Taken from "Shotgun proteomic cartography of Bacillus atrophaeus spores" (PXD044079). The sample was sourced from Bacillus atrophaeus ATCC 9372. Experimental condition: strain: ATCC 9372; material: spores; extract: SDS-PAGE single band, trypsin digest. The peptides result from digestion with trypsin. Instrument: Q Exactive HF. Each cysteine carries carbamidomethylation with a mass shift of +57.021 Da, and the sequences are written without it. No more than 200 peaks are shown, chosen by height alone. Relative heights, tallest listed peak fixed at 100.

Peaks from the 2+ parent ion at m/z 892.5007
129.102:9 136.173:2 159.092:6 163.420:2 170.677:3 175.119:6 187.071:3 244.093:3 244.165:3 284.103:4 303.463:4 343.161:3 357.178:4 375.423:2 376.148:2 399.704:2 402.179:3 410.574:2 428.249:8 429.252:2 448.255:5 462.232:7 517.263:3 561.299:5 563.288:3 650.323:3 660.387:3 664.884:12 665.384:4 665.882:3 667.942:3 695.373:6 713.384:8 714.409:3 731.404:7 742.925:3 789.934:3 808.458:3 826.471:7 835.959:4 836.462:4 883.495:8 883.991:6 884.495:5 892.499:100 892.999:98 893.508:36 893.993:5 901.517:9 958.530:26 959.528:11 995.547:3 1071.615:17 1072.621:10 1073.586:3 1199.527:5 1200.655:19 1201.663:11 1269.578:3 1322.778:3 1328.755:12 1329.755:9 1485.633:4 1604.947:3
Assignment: LGEGVKELGGLAVVGTER
Certainty: high
Calculated monoisotopic mass: 1782.9840 Da; Intensity explained: 83%; Bond coverage: 12 of 17; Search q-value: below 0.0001; Protein: Protein translocase subunit SecA (secA, A0ABM5M1H7); Protein's organism: Bacillus atrophaeus; Observed mass: 1782.987 Da
What each peak is: 175.119 [y1], 462.232 [y4], 561.299 [y5], 731.404 [y7], 901.517 [y9], 958.530 [y10], 1071.615 [y11], 1200.655 [y12], 1328.755 [y13], 664.884 [y13(2+)], 714.409 [y14(2+)], 742.925 [y15(2+)], 835.959 [y17(2+)], 357.178 [b4], 713.384 [b7], 826.471 [b8], 883.495 [b9], 1322.778 [b14], 695.373 [b7-H2O], 808.458 [b8-H2O], 892.499 [precursor(2+)], 187.071 [GE internal], 244.093 [GEG internal], 343.161 [GEGV internal], 428.249 [KELG internal], 429.252 [KELG internal+i], 665.384 [y13(2+)+i], 665.882 [y13(2+)+2i], 836.462 [y17(2+)+i], 884.495 [b9+i], 892.999 [precursor(2+)+i], 893.508 [precursor(2+)+2i], 959.528 [y10+i], 1072.621 [y11+i], 1201.663 [y12+i], 1329.755 [y13+i]